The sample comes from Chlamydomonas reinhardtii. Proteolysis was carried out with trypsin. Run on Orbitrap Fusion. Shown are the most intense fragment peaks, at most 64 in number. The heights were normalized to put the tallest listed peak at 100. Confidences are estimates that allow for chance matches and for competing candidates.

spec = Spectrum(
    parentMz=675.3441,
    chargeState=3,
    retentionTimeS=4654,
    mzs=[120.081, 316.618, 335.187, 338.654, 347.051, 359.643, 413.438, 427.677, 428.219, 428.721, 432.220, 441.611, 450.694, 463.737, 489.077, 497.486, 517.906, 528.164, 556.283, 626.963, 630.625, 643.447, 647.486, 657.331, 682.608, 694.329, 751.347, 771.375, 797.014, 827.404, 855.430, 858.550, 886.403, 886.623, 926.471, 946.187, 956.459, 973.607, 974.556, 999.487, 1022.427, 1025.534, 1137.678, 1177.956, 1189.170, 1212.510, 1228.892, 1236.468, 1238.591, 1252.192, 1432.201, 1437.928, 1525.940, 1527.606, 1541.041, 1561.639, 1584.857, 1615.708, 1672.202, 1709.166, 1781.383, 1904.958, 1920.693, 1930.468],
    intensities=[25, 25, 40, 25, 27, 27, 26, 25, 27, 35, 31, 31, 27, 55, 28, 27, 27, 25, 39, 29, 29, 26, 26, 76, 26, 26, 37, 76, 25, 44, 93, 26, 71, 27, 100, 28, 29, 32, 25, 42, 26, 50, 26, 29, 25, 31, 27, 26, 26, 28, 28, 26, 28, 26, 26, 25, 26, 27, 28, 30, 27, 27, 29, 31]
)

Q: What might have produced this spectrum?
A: RVADNLADAVLDNPQAGER
Reliability: near certain

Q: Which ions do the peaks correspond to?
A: y(4) 432.220, y(6) 657.331, y(7) 771.375, y(8) 886.403, y(9) 999.487, b(5) 556.283, b(6) 2+ 335.187, b(8) 855.430, b(8) 2+ 428.219, b(9) 926.471, b(9) 2+ 463.737, b(10) 1025.534, b(2)-NH3 2+ 120.081

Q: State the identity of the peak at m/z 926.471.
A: What appears at m/z 926.471 is b(9), namely the first 9 residues (RVADNLADA), charge 1+.